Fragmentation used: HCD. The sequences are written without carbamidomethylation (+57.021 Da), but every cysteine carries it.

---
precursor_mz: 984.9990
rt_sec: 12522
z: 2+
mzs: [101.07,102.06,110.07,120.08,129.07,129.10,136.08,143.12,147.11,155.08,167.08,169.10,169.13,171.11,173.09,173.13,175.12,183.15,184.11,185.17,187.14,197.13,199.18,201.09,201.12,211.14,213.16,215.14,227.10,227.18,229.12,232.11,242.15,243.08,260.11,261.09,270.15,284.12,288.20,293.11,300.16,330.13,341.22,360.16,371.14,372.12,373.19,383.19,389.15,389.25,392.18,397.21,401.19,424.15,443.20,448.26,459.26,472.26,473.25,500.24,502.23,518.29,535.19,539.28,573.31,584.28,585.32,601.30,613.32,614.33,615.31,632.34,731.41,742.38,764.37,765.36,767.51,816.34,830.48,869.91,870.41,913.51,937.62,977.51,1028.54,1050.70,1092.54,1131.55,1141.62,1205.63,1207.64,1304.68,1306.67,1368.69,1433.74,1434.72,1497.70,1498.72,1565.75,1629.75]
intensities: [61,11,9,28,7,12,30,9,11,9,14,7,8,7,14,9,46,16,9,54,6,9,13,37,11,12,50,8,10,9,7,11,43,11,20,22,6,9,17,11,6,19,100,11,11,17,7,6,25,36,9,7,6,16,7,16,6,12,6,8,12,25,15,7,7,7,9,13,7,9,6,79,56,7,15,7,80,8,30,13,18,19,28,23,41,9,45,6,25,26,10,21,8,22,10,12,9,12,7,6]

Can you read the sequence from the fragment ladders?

With m/z 984.9990 and charge 2+, the precursor has a neutral mass of 1967.983 Da.

Starting from water plus a proton (19.018), the y series reads from the C-terminus:
y1 175.12: +156.10 = R
y2 288.20: +113.08 = L/I
y3 389.25: +101.05 = T
y4 518.29: +129.04 = E
y5 632.34: +114.05 = N
y6 731.41: +99.07 = V
y7 830.48: +99.07 = V
y8 977.51: +147.03 = M(+15.99)
y9 1092.54: +115.03 = D
y10 1205.63: +113.09 = L/I
y11 1368.69: +163.06 = Y
Gap from the last y ion to MH+: 600.30 = an open gap

We read the b series from the N-terminus, starting from a proton (1.007):
b2 213.16: +212.15 = a gap (could be L/I + V, in either order)
b3 341.22: +128.06 = Q
b4 472.26: +131.04 = M
b5 601.30: +129.04 = E
b6 764.37: +163.07 = Y

What the steps support is <gap 212.15>QMEYLDM(ox)VVNETLR; they leave the rest open. Leu and Ile weigh the same, so both are written L.

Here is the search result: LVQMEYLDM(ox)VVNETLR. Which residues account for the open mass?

LV weighs 212.152, for the gap of 212.15.
The whole peptide comes to 1967.970 Da, against 1967.983 measured.

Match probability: 99%
Assigned peaks: {"341.22": "b(3)", "632.34": "y(5)", "101.07": "imm(Q)", "731.41": "y(6)", "185.17": "a(2)", "213.16": "b(2)", "175.12": "y(1)", "1092.54": "y(9)", "1028.54": "y(9)-CH4SO", "389.25": "y(3)", "830.48": "y(7)", "136.08": "imm(Y)", "1205.63": "y(10)", "518.29": "y(4)", "389.15": "int. QME", "1141.62": "y(10)-CH4SO", "977.51": "y(8)", "1368.69": "y(11)", "261.09": "int. ME", "1304.68": "y(11)-CH4SO", "260.11": "int. QM", "913.51": "y(8)-CH4SO", "870.41": "y(14)-H2O 2+ 13C", "288.20": "y(2)", "424.15": "int. MEY", "764.37": "b(6)", "869.91": "y(14)-H2O 2+", "601.30": "b(5)", "472.26": "b(4)", "201.12": "int. LD-CO", "102.06": "imm(E)", "371.14": "int. QME-H2O", "243.08": "int. ME-H2O", "232.11": "int. QM-CO", "293.11": "int. EY", "1433.74": "y(12)-CH4SO", "197.13": "int. TL-H2O", "614.33": "y(5)-H2O", "392.18": "int. YLD", "215.14": "int. TL", "229.12": "int. LD", "573.31": "a(5)", "584.28": "b(5)-NH3", "615.31": "y(5)-NH3", "187.14": "int. TL-CO"}